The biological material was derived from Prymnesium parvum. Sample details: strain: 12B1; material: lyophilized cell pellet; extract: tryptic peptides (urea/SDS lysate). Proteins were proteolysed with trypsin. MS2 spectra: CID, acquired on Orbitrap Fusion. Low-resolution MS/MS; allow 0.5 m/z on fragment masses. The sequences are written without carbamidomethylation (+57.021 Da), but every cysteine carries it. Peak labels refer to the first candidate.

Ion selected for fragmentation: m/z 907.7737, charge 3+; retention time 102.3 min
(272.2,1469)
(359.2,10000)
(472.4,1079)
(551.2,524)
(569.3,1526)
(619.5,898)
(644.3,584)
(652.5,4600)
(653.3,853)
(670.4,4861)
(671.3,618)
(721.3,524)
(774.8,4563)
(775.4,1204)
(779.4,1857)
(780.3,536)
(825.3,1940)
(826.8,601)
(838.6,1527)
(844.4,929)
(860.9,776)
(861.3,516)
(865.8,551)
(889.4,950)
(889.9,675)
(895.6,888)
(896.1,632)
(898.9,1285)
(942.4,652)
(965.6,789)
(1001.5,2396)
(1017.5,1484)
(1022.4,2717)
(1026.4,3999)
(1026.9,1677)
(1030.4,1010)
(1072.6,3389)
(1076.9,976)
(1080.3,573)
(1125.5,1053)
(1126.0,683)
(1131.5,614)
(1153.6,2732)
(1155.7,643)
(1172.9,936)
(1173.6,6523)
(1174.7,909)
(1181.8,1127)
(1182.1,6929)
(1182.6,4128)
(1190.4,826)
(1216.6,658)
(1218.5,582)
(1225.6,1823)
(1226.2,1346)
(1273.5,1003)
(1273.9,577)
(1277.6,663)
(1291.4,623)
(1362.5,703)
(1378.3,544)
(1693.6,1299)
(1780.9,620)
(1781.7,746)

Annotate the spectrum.
- 272.2: y2 +PR
- 359.2: y3 +S
- 472.4: y4 +I
- 619.5: y5 +F
- 779.4: y6 +C
- 965.6: y8 +GE
- 1022.4: y9 +G
- 774.8: y14++
- 825.3: y15++ +T
- 860.9: y16++ +A
- 942.4: y17++ +Y
- 1026.4: y19++ +PA
- 1076.9: y20++ +T
- 1190.4: y22++ +LL
- 1218.5: y23++ +G
- 569.3: b6
- 670.4: b7 +T
- 838.6: b9 +PA
- 1001.5: b10 +Y
- 1072.6: b11 +A
- 1173.6: b12 +T
- 1125.5: b22++
- 1182.1: b23++ +I
- 1225.6: b24++ +S
- 1017.5: y19-H2O++
- 652.5: b7-H2O
- 1155.7: b12-H2O
- 1216.6: b24-H2O++
- 898.9: b19-H2O++ or b19-NH3++
- 653.3: b7-H2O iso1
- 671.3: b7 iso1
- 780.3: y6 iso1
- 1174.7: b12 iso1

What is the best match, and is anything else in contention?
LATGLLTPAYATPQDGEGGECFISPR
Match probability: 99%

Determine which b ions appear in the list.
b6, b7, b9, b10, b11, b12, b22, b23 and b24.